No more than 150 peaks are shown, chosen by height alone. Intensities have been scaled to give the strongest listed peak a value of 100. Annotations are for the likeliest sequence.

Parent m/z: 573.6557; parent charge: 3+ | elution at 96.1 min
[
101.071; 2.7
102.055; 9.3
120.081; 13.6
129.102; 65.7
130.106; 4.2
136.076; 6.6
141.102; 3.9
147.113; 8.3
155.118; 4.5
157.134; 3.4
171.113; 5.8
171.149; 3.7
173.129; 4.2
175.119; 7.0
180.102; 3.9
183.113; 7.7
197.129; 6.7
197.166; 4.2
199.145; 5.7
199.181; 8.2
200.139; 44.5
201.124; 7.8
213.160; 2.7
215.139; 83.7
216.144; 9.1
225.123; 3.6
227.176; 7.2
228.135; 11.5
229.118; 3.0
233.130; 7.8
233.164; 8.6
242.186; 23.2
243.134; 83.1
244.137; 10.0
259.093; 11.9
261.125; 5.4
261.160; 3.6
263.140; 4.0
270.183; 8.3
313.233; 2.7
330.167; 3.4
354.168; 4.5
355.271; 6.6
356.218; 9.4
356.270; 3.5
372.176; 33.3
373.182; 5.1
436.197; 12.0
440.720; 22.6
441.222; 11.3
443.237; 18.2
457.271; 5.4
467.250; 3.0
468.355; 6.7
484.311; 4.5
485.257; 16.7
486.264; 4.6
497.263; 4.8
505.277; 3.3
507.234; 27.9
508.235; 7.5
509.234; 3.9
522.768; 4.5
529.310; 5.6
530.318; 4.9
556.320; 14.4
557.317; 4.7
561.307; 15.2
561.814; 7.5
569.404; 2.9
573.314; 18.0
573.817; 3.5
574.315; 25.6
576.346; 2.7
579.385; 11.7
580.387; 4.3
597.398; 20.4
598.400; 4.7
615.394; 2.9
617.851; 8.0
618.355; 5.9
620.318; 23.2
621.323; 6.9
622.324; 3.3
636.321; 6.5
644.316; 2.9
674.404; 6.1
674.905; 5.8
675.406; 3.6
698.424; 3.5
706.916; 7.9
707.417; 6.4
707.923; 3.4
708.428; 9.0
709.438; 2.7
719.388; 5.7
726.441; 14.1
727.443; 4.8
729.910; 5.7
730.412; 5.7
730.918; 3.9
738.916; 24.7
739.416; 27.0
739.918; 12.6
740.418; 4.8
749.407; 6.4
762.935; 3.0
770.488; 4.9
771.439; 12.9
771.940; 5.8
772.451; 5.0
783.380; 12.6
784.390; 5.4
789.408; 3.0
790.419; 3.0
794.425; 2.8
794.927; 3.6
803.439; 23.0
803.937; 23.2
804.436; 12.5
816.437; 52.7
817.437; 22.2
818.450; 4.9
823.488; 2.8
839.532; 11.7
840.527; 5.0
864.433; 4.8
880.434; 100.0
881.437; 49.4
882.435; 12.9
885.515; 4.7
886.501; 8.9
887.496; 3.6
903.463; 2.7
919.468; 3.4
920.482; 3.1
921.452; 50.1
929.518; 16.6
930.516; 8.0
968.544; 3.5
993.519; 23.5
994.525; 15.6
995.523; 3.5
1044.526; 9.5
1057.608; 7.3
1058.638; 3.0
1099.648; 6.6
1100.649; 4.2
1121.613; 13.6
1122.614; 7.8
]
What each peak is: y1 (175.119); y3 (436.197); y4 (507.234); y5 (620.318); y6 (783.380); y7 (880.434); y7^2 (440.720); y8 (993.519); y8^2 (497.263); y9 (1121.613); y9^2 (561.307); y10^2 (617.851); y12^2 (738.916); y13^2 (803.439); b2 (243.134); b3 (372.176); b4 (485.257); b6 (726.441); b7 (839.532); b9 (1099.648); y4-CH4SO (443.237); y5-CH4SO (556.320); y6-CH4SO (719.388); y7-CH4SO (816.437); y8-CH4SO (929.518); y9-CH4SO (1057.608); y9-CH4SO^2 (529.310); y12-CH4SO^2 (706.916); y12-H2O^2 (729.910); y13-CH4SO^2 (771.439); y13-H2O^2 (794.425); y13-NH3^2 (794.927); b2-H2O (225.123); b3-H2O (354.168); b4-H2O (467.250); b6-H2O (708.428); a2 (215.139); int(LI-CO) (199.181); int(LI) (227.176); int(PY-CO) (233.130); int(IK) (242.186); int(EE) (259.093); int(PY) (261.125); int(LIK) (355.271); int(ELI) (356.218); int(LIKL) (468.355); int(ELIK) (484.311); Imm-E (102.055); Imm-Y (136.076); a2 13C (216.144); b2 13C (244.137); b3 13C (373.182); y7^2 13C (441.222); b4 13C (486.264); y4 13C (508.235); y4 13C2 (509.234); y9^2 13C (561.814); y10^2 13C (618.355); y5 13C (621.323); y5 13C2 (622.324); y12-CH4SO^2 13C (707.417); y12-CH4SO^2 13C2 (707.923); b6-H2O 13C (709.438); b6 13C (727.443); y12-H2O^2 13C (730.412); y12-H2O^2 13C2 (730.918); y12^2 13C (739.416); y12^2 13C2 (739.918); y12^2 13C3 (740.418); y13-CH4SO^2 13C (771.940); y6 13C (784.390); y13^2 13C (803.937); y13^2 13C2 (804.436); y7-CH4SO 13C (817.437); y7 13C (881.437); y7 13C2 (882.435); y8-CH4SO 13C (930.516); y8 13C (994.525); y8 13C2 (995.523); b9 13C (1100.649); y9 13C (1122.614)
Best match: IEELIKLPYLANM(+15.99)R
How sure: very high
Could also be: none
Error: +0.9 ppm
Cleavages seen: 12 of 13
Measured neutral mass: 1717.945 Da
Residues the ladder does not order: N12-M13

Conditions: The digesting enzyme was trypsin. The instrument in this experiment was Orbitrap Exploris 480; ions were fragmented by HCD.